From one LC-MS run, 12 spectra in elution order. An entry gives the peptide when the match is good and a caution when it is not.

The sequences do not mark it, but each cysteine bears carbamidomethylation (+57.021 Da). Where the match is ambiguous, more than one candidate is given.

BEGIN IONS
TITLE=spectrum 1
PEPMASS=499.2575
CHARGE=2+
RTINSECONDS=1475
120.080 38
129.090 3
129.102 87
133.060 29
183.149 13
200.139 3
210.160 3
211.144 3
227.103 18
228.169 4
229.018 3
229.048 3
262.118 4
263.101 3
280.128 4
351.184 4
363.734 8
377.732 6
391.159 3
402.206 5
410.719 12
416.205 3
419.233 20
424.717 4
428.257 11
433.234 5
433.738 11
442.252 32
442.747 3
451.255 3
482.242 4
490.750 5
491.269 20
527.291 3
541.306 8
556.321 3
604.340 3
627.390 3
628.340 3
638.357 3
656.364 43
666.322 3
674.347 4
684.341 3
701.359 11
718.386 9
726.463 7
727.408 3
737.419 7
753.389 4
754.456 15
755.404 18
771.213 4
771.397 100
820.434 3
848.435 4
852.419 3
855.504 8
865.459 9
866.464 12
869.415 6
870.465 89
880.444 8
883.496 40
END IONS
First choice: KAKFENFN
Confidence in the match: probable, 90%
Calculated monoisotopic mass: 996.5029 Da
Peak labels:
y1 133.06
y2 280.13
y7 869.42
b2 200.14
b5 604.34
b6 718.39
b7 865.46
b7²⁺ 433.23
y2-H2O 262.12
y2-NH3 263.10
b6-NH3 701.36
b6-NH3²⁺ 351.18
b7-NH3 848.44
b7-NH3²⁺ 424.72
precursor-NH3²⁺ 490.75
F immonium 120.08
Probably co-isolated: KVDGRVVEP, 2+, precursor 499.78. Ions: b2 228.17, b5 556.32, b7 754.46, y7 771.40, y8 870.47, b8 883.50

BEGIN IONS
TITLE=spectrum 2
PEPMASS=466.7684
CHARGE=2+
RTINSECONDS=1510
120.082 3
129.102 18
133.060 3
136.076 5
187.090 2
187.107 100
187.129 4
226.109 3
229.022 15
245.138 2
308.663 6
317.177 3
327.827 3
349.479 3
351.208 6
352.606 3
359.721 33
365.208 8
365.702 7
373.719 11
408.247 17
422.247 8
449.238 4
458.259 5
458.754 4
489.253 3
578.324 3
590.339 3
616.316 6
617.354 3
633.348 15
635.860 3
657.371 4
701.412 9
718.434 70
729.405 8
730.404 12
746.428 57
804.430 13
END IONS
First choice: KFRSNLPA
Confidence in the match: probable, 95%
Calculated monoisotopic mass: 931.5240 Da
Peak labels:
y2 187.11
y6 657.37
y7 804.43
b5 633.35
b5²⁺ 317.18
b6 746.43
b6²⁺ 373.72
b7²⁺ 422.25
b5-NH3 616.32
b5-NH3²⁺ 308.66
b6-NH3 729.41
b6-NH3²⁺ 365.21
a6 718.43
precursor-NH3²⁺ 458.26
F immonium 120.08

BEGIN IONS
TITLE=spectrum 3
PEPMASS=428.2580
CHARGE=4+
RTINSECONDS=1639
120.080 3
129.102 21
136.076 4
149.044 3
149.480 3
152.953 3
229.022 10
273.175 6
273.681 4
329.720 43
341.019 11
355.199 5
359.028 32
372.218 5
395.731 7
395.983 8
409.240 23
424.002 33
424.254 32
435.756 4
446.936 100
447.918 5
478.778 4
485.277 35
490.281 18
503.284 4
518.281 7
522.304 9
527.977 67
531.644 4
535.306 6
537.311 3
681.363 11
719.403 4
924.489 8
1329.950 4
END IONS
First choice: KKDLRAQPDTLRRL
Confidence in the match: secure, 98%
Calculated monoisotopic mass: 1709.0060 Da
Peak labels:
y5²⁺ 329.72
y7²⁺ 435.76
y9²⁺ 535.31
y10³⁺ 409.24
y11³⁺ 446.94
y12³⁺ 485.28
y13³⁺ 527.98
b2²⁺ 129.10
b3 372.22
b3-NH3 355.20
b9-NH3²⁺ 518.28
precursor-NH3⁴⁺ 424.00
precursor-NH3⁴⁺ isotope 424.25

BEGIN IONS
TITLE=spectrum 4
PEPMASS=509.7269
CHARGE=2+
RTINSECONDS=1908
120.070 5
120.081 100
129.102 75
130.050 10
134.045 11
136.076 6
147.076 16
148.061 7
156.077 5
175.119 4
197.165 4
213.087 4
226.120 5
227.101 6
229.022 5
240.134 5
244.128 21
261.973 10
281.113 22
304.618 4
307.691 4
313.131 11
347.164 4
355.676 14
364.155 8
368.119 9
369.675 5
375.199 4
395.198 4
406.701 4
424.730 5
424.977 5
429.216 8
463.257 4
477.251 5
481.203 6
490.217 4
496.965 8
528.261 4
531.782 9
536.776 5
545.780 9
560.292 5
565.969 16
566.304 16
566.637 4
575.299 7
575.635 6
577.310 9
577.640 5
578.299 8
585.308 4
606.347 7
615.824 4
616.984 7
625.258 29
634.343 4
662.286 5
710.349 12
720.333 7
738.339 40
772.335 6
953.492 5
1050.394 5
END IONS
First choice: KEHDDIFD
Confidence in the match: favoured, 80%
Peak labels:
y1 134.05
y2 281.11
b5 625.26
b5²⁺ 313.13
b6 738.34
b6²⁺ 369.68
b2-H2O 240.13
b5-NH3²⁺ 304.62
b6-H2O 720.33
a6 710.35
int. HDD 368.12
int. HDDI 481.20
F immonium 120.08

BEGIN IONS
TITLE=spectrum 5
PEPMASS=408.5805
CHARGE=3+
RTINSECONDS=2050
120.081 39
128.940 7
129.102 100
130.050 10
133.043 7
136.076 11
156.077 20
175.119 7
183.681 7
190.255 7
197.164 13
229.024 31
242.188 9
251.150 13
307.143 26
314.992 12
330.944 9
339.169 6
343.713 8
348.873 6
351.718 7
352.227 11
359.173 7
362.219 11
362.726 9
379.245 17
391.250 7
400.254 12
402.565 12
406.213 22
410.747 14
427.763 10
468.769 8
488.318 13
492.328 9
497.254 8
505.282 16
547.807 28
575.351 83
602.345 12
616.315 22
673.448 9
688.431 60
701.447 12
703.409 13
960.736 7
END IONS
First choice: KLHIVQVVCK
Confidence in the match: secure, 99%
Calculated monoisotopic mass: 1222.7220 Da
Peak labels:
y2 307.14
y3 406.21
y4 505.28
b2 242.19
b3 379.25
b4 492.33
y1-H2O 129.10
y5-NH3 616.32
b3-NH3 362.22
b6-H2O 701.45
b6-NH3²⁺ 351.72
C(cam) immonium 133.04

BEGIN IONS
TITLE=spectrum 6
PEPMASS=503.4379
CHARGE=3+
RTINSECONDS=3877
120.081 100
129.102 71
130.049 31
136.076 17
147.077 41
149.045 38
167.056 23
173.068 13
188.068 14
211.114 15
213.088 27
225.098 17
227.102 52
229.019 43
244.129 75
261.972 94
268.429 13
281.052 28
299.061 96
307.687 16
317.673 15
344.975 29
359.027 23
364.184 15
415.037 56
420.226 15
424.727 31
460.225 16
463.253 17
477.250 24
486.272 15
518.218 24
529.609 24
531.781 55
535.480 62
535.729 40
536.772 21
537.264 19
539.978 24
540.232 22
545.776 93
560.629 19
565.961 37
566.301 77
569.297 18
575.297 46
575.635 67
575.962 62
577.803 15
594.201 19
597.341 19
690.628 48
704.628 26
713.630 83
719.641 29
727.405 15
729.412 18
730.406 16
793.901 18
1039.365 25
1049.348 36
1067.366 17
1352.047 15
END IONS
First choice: no reliable match

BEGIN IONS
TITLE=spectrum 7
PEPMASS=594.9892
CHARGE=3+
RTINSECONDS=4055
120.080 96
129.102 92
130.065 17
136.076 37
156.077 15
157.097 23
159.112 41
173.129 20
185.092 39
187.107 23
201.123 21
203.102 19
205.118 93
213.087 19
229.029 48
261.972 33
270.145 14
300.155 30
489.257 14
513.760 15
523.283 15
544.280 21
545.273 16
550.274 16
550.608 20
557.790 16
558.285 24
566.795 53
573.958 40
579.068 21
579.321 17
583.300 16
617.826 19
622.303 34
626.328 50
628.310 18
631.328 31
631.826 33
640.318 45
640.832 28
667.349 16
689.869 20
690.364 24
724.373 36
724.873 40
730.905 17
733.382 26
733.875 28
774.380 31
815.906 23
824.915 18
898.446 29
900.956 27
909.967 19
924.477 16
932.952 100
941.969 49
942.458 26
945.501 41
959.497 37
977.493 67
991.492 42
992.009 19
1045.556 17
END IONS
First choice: KRNIQQYNSFVSLSV
Confidence in the match: probable, 90%
Calculated monoisotopic mass: 1781.9424 Da
Peak labels:
y2 205.12
b8 1045.56
b8²⁺ 523.28
b9²⁺ 566.80
b11²⁺ 689.87
b12²⁺ 733.38
y2-H2O 187.11
b9-H2O²⁺ 557.79
b9-NH3²⁺ 558.29
b10-H2O²⁺ 631.33
b10-NH3²⁺ 631.83
b12-H2O²⁺ 724.37
b12-NH3²⁺ 724.87
b14-NH3²⁺ 824.92
F immonium 120.08
Y immonium 136.08

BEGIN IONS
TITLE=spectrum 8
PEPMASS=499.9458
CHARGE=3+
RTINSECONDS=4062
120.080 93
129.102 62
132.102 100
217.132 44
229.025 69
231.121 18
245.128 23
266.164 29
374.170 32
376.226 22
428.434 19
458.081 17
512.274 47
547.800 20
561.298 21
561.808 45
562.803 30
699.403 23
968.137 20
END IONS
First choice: KHANAKPFEVPFL
Confidence in the match: probable, 90%
Calculated monoisotopic mass: 1496.8140 Da
Peak labels:
y1 132.10
y3 376.23
b2 266.16
b9²⁺ 512.27
b10²⁺ 561.81
int. PF-CO 217.13
int. PF 245.13
int. PFE 374.17
F immonium 120.08

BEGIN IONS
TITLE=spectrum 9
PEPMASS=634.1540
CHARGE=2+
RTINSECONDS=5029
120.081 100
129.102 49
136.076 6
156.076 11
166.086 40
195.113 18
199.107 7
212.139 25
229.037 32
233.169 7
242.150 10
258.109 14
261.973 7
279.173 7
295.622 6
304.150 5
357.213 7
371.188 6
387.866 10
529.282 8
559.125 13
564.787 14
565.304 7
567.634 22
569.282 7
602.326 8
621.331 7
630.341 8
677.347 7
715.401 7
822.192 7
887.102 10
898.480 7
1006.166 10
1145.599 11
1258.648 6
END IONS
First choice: unknown

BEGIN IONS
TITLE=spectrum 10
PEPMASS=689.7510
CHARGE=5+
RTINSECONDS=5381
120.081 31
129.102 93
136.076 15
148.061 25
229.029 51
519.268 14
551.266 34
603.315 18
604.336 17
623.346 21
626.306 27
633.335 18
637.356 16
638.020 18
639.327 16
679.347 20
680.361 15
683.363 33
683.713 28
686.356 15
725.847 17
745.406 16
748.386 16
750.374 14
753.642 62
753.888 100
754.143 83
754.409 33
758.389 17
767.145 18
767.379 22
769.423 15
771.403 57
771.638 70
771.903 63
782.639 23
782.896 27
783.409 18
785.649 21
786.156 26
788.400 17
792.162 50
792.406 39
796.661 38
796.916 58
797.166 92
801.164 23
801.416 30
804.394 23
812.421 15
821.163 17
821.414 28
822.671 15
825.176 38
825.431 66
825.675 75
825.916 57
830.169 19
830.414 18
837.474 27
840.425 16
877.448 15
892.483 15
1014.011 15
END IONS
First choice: unassigned

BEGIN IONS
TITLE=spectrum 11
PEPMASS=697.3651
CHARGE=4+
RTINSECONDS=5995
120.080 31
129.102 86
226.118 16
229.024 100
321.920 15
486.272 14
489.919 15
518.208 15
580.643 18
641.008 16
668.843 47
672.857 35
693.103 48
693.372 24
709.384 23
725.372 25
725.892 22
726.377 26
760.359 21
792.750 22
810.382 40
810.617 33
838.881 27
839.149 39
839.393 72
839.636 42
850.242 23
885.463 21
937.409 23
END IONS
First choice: unidentified

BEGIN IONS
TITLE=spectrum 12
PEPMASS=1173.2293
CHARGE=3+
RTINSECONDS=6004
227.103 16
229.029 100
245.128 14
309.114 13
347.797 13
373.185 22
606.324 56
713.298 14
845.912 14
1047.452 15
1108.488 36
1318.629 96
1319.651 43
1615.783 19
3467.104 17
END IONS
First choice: KSTPVSQLGSADFPEAPDPFQPLGADSGDPFQSK
Confidence in the match: uncertain, 60%
Peak labels:
y5 606.32
y11 1108.49
y13 1318.63
y16²⁺ 845.91
b16 1615.78
int. PE 227.10
int. FP 245.13
int. PFQ 373.19

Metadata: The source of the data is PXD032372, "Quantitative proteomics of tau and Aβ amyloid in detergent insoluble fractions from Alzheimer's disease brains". The sample was sourced from Homo sapiens. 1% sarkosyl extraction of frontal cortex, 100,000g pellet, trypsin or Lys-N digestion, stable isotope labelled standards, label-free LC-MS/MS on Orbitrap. Digestion: Lys-N. The instrument was Orbitrap Eclipse, and the fragmentation method was HCD.